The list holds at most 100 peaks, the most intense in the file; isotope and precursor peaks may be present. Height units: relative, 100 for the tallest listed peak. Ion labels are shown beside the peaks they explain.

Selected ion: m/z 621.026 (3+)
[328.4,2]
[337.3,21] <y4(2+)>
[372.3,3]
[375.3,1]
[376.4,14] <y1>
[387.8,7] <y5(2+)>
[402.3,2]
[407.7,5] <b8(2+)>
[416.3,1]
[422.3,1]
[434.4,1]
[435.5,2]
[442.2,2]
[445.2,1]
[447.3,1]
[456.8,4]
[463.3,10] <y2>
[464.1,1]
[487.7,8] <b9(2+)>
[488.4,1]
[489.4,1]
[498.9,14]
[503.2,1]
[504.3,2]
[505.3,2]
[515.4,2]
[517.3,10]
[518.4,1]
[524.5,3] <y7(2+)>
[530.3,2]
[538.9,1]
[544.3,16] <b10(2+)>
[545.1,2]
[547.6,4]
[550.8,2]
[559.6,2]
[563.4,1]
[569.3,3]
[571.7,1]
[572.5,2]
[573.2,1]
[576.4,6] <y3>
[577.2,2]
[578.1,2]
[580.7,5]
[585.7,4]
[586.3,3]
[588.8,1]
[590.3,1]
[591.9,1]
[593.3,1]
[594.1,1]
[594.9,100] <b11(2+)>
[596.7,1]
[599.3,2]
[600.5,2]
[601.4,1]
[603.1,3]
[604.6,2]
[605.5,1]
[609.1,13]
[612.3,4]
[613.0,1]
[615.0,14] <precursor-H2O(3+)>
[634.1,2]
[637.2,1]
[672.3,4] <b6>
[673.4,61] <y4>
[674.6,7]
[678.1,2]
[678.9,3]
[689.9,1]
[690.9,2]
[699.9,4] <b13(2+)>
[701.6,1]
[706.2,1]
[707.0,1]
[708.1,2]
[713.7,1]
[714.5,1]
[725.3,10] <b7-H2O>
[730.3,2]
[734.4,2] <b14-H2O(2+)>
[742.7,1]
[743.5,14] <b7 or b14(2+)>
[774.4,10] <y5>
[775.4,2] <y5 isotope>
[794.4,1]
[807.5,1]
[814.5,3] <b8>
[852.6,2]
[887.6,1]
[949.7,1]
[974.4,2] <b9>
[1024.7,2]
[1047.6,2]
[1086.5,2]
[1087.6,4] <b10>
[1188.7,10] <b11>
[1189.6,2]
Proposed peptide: [TMT6plex]-AAGGSVAAC[Carbamidomethyl]LTPLSK[TMT6plex]
Probability: 99%
Modified residues: a TMT 6/10/11-plex tag on the N-terminus, carbamidomethylation on C9 and a TMT 6/10/11-plex tag on K15
Formula: C75[13C]8H143N19[15N]2O24S
Share of listed intensity explained: 65%
Bond coverage: 8 of 14
Protein match: Ankyrin repeat protein (PAPYR_10338, A0ABQ8U654)
Protein positions: 121-135
Observed mass: 1860.056 Da
Peptide ends: one end was not made by the enzyme
Residues whose order the peaks leave open: A1-V6

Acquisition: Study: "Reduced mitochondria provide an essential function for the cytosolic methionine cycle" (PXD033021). Organism(s): Paratrimastix pyriformis. Conditions of this sample: material: cells; tmt channels: differential centrifugation subcellular fractions (LOPIT). Digest: trypsin. Note that the data were acquired on Orbitrap Fusion with CID fragmentation. Fragment m/z values are accurate only to about 0.5.